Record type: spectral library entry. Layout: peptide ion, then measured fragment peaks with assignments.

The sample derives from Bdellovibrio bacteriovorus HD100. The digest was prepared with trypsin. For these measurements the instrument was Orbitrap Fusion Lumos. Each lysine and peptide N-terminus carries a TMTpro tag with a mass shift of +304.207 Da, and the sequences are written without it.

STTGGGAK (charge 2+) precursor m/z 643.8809
```text
  {226.822, 322}
  {230.170, 116}
  {232.176, 54}
  {233.180, 73}
  {305.214, 132} (cleaved tag)
  {364.251, 33} (a(1))
  {388.288, 35}
  {392.245, 187} (b(1))
  {451.320, 224} (y(1))
  {493.295, 94} (b(2))
  {522.355, 88} (y(2))
  {576.330, 33} (b(3)-H2O)
  {579.381, 114} (y(3))
  {594.341, 136} (b(3))
  {621.870, 55}
  {634.875, 156} (parent-H2O++)
  {636.399, 84} (y(4))
  {651.363, 71} (b(4))
  {693.422, 264} (y(5))
  {708.386, 76} (b(5))
  {745.437, 43}
  {765.405, 98} (b(6))
  {794.470, 157} (y(6))
  {808.448, 102} (a(7))
  {822.414, 35}
  {836.443, 212} (b(7))
  {854.456, 50}
  {895.517, 183} (y(7))
  {982.544, 120}
  {1054.586, 92}
  {1057.594, 118}
  {1081.593, 33}
  {1082.586, 36}
  {1108.607, 98}
  {1114.621, 64}
  {1124.626, 58}
  {1125.621, 914}
  {1126.619, 999}
  {1130.635, 581}
  {1132.636, 488}
```
Match probability: 0.99